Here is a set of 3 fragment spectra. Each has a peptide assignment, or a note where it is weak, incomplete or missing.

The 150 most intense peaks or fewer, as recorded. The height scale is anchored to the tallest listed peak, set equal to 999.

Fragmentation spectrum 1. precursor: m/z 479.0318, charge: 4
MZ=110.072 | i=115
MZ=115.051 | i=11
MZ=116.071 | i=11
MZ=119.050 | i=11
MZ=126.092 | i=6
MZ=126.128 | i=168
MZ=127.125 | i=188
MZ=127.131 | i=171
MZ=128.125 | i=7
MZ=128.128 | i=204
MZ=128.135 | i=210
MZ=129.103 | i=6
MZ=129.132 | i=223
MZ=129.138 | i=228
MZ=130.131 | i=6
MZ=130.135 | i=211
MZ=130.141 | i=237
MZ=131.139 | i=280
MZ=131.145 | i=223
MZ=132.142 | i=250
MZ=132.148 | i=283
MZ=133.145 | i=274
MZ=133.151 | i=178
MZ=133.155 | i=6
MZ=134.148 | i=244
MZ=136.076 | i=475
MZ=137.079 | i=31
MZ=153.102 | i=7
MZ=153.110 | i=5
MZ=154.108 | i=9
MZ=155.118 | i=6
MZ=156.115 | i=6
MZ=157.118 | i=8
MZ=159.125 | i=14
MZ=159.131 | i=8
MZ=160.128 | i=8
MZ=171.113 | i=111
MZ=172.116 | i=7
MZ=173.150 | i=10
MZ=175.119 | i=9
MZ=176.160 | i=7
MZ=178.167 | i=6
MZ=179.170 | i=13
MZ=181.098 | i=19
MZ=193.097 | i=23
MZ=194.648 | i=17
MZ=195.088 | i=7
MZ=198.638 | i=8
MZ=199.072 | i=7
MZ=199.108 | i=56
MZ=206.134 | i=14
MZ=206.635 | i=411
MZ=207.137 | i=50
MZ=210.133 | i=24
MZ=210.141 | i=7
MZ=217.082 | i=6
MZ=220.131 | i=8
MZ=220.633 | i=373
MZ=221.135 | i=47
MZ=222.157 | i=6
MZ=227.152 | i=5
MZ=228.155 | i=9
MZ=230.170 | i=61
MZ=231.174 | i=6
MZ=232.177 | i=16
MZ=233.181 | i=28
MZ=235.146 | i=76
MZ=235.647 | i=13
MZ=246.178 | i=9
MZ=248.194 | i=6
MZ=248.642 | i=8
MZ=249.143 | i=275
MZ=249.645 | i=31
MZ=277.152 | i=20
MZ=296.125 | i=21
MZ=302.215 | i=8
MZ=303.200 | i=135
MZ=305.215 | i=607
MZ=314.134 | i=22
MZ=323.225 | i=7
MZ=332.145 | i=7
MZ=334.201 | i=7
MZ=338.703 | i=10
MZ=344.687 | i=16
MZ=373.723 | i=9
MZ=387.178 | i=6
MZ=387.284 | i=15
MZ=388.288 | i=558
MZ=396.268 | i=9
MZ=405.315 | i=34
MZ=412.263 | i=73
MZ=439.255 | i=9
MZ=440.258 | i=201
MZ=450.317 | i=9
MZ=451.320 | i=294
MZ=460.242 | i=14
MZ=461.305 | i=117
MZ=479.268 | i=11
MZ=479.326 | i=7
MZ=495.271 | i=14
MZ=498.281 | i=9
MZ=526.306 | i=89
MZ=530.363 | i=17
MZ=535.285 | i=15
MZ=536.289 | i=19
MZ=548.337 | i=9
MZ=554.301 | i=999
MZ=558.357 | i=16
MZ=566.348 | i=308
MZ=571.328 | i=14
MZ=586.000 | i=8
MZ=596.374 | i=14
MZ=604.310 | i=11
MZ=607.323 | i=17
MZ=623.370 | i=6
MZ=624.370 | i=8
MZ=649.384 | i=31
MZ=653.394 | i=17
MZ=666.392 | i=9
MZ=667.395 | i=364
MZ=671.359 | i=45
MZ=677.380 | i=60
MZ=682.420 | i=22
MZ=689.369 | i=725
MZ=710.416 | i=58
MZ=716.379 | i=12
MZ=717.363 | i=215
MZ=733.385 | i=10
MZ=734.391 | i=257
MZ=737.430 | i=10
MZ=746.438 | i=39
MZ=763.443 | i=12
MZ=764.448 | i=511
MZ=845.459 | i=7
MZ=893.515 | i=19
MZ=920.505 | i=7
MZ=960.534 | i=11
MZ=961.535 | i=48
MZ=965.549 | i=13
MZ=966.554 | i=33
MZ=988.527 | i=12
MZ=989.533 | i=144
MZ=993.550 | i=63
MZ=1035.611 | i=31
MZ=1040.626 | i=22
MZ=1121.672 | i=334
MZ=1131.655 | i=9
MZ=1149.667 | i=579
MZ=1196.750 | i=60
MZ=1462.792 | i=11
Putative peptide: no confident match

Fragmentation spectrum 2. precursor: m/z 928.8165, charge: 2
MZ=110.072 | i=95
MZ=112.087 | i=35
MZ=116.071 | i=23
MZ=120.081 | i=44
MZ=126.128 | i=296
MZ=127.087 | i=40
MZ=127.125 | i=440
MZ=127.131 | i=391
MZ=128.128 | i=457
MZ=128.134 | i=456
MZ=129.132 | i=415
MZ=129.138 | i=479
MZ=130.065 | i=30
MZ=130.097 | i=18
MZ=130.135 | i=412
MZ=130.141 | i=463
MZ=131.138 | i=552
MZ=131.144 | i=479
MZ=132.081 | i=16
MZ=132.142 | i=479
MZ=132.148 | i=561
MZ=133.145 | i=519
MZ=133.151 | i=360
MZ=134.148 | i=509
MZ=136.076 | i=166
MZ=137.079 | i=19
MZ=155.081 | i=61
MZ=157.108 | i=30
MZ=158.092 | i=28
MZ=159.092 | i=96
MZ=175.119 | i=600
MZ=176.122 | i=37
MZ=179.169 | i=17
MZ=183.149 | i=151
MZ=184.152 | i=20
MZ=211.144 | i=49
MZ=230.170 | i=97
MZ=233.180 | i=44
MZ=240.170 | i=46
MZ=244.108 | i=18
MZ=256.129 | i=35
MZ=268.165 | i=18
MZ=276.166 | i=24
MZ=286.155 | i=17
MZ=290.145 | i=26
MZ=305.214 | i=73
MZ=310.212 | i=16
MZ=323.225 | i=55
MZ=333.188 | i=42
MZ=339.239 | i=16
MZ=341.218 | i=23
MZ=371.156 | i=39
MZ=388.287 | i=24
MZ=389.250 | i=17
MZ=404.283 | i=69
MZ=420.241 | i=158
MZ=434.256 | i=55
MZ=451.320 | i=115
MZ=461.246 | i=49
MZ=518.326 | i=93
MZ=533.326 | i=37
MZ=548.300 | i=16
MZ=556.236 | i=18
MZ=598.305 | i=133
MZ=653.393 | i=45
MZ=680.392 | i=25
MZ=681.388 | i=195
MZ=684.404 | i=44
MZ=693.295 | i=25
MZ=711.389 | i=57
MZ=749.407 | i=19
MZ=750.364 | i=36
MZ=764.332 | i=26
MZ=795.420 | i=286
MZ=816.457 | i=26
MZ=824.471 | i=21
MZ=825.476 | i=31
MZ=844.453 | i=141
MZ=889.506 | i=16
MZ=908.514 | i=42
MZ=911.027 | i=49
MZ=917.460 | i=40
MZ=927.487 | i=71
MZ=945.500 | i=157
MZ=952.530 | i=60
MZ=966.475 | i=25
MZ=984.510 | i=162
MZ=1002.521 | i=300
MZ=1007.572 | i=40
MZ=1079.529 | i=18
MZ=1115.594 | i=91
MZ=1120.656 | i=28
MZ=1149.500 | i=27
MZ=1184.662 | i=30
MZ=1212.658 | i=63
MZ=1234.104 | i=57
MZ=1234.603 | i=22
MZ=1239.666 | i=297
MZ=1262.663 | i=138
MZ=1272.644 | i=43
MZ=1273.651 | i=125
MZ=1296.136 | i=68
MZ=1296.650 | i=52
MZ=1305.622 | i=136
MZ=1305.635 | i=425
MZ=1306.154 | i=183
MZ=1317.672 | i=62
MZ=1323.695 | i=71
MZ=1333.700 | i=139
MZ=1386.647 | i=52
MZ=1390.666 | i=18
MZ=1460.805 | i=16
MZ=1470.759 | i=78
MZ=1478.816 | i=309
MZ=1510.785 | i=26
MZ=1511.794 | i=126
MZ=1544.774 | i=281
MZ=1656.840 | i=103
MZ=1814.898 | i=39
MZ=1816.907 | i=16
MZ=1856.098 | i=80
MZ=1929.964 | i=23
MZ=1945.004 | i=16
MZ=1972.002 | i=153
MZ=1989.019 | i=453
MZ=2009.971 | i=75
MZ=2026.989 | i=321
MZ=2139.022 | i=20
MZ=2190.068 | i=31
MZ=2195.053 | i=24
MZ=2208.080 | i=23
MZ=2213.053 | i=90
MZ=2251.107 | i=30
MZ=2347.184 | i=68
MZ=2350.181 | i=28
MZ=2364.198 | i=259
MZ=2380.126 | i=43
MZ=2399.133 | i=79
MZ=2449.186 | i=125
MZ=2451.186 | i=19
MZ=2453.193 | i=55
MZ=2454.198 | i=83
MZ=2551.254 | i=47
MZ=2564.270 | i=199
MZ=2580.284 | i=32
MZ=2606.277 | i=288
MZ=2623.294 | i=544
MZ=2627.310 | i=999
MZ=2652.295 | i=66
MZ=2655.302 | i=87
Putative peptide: none found

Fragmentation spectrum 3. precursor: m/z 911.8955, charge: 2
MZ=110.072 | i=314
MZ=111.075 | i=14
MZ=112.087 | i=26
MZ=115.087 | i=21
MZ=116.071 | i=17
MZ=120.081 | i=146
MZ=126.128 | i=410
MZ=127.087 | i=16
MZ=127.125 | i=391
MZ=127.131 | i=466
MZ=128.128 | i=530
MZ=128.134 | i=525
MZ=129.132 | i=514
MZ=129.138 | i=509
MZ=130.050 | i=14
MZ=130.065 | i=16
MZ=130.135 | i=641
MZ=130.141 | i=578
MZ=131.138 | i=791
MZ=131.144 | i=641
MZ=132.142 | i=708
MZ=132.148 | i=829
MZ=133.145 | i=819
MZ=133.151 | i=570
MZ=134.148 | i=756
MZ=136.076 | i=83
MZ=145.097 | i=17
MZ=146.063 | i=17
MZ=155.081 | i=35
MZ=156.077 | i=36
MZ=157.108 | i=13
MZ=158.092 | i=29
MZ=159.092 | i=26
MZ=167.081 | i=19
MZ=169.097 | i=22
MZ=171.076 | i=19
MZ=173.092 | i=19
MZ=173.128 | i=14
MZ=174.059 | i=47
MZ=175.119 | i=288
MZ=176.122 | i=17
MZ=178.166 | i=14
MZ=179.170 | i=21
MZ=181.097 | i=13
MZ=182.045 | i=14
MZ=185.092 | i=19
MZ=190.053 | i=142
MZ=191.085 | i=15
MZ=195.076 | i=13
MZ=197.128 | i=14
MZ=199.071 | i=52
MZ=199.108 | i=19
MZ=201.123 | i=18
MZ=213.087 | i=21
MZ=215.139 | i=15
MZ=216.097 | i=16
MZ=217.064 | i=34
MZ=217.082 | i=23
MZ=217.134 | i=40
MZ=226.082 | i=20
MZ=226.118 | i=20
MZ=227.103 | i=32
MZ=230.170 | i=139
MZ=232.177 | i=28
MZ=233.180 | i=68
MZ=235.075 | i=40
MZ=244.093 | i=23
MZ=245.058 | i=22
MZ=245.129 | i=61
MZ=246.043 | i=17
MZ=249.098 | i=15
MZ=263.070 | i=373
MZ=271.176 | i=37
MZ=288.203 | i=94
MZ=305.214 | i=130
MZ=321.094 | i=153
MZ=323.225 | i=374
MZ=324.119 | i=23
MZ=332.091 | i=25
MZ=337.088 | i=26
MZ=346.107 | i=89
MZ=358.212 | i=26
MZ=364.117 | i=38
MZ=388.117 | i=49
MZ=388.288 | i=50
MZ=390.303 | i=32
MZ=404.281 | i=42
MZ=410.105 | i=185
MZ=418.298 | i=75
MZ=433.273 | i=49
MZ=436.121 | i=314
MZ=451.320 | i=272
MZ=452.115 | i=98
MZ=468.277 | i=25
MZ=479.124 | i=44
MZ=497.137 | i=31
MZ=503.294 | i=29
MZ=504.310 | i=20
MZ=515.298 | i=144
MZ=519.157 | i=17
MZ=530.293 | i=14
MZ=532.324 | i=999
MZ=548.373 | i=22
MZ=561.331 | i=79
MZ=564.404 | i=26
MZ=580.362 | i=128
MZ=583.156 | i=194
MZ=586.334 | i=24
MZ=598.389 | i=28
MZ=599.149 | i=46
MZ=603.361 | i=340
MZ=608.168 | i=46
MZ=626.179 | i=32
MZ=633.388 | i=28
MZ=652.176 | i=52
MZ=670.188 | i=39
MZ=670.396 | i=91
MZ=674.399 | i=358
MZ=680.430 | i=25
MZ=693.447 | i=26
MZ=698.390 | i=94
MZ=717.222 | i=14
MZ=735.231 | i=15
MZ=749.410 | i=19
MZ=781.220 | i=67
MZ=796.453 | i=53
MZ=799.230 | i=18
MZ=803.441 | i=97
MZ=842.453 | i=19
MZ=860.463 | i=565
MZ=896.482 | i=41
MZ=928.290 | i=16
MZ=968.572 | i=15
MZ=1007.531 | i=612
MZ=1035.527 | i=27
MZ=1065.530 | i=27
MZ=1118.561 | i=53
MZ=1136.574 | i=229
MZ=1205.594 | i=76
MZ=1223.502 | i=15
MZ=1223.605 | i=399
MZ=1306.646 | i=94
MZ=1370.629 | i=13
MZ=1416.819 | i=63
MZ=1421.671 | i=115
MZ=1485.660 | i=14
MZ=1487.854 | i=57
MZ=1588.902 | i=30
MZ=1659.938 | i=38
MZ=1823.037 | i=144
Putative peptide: unassigned

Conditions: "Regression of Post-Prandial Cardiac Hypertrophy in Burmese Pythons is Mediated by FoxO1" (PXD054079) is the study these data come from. Biological source: Python bivittatus. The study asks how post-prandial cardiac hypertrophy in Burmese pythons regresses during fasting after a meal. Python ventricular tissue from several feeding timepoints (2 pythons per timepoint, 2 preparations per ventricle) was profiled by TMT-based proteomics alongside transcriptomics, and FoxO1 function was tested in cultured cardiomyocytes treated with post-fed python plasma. Cleaved with trypsin. Analysis was carried out on Q Exactive HF-X. Peaks come from MaxQuant's processed lists, in which most multiply charged fragments are given as 1+.